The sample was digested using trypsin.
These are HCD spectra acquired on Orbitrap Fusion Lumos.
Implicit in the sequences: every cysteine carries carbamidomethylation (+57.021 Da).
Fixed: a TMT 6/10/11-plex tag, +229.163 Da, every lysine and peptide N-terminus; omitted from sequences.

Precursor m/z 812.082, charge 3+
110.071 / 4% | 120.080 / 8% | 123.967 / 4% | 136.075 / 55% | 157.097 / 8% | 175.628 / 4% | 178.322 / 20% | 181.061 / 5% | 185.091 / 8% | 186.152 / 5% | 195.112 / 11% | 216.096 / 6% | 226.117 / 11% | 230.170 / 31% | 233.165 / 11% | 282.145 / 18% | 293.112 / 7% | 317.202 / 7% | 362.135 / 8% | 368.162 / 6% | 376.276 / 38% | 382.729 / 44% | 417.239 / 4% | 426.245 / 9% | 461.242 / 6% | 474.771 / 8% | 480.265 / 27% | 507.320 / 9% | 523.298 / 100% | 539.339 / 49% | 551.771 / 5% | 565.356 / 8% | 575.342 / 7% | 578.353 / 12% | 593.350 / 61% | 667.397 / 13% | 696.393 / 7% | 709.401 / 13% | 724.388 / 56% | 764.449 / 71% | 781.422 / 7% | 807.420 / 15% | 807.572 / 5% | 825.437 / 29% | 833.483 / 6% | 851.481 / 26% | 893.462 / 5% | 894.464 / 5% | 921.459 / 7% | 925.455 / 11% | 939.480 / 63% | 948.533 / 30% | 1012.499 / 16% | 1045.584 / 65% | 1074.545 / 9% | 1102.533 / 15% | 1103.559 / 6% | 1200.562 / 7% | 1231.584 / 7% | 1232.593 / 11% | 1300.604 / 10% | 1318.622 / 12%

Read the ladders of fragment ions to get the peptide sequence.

The precursor, m/z 812.082 with charge state 3+, has neutral mass 2433.224 Da.

y series | from C-terminus | start H2O + H+ (19.018):
y1 376.276: +357.258 = K(+229.16)
y2 539.339: +163.063 = Y
y3 667.397: +128.058 = Q
y4 764.449: +97.052 = P
y5 851.481: +87.032 = S
y6 948.533: +97.052 = P
y7 1045.584: +97.051 = P
Taking the last y ion from MH+ leaves 1388.65 = residues left unassigned

b ladder (N-terminus first), start = proton (1.007):
b1 317.202: +316.195 = S with the terminal +229.16
b2 480.265: +163.063 = Y
b3 593.350: +113.085 = L/I
b4 724.388: +131.038 = M
b5 825.437: +101.049 = T
b6 939.480: +114.043 = N
b7 1102.533: +163.053 = Y
b8 1231.584: +129.051 = E
b9 1318.622: +87.038 = S

Given the precursor mass, the b ion at 1318.622 and the y ion at 1045.584 break bonds that are 71.03 apart: A

Record: peptide SYLMTNYESAPPSPQYK, matched; mass 2433.229 Da, calculated. Telling L from I takes more than these masses.

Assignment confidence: secure
Peak labels: 136.075 [immonium Y], 157.097 [PS-CO internal], 185.091 [PS internal], 195.112 [PP internal], 216.096 [TN internal], 226.117 [PQ internal], 230.170 [intact tag], 282.145 [PPS internal], 293.112 [YE internal], 317.202 [b1], 376.276 [y1], 382.729 [y4++], 417.239 [y5-H2O++], 426.245 [y5++], 474.771 [y6++], 480.265 [b2], 523.298 [y7++], 539.339 [y2], 565.356 [a3], 575.342 [b3-H2O], 593.350 [b3], 667.397 [y3], 696.393 [a4], 724.388 [b4], 764.449 [y4], 807.420 [b5-H2O], 825.437 [b5], 851.481 [y5], 921.459 [y14++], 939.480 [b6], 948.533 [y6], 1045.584 [y7], 1074.545 [a7], 1102.533 [b7], 1231.584 [b8], 1300.604 [b9-H2O], 1318.622 [b9]